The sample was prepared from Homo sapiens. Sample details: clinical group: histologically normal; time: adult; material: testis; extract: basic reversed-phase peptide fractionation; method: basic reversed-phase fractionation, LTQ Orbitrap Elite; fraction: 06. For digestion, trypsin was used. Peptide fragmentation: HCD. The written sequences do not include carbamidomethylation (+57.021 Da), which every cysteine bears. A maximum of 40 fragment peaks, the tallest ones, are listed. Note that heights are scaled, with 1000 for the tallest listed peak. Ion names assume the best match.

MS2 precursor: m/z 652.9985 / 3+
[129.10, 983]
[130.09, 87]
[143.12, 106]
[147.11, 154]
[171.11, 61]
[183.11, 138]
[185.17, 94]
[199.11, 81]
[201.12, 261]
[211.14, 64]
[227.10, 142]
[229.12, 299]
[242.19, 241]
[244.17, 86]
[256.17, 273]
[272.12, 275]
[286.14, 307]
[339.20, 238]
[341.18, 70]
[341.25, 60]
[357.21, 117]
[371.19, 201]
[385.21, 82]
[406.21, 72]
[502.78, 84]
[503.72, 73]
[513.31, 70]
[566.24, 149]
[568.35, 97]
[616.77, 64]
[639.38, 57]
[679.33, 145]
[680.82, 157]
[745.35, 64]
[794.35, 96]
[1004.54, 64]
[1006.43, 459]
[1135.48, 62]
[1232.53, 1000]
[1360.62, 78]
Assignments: y1 (147.11), y3 (406.21), y4 (566.24), y5 (679.33), y6 (794.35), y8 (1006.43), y8^2+ (503.72), y9 (1135.48), y10 (1232.53), y10^2+ (616.77), y11 (1360.62), y11^2+ (680.82), b2 (229.12), b3 (286.14), b4 (385.21), y1-H2O (129.10), y1-NH3 (130.09), a2 (201.12), a4 (357.21), int PE-CO (199.11), int PE (227.10), int LK (242.19), int GVV (256.17), int DGV (272.12), int VLK (341.25), int DGVV (371.19)
Proposed peptides:
1. LDGVVLKPEPDDLCCVK	almost certain
Chemical formula: C84H141N21O28S2; Monoisotopic mass: 1955.9696 Da; Bonds covered: 12 of 16; From protein: Tudor domain-containing protein 6 (TDRD6, O60522); Order taken from the database: L1-D2, V5-L6, P10-D11, C15-V16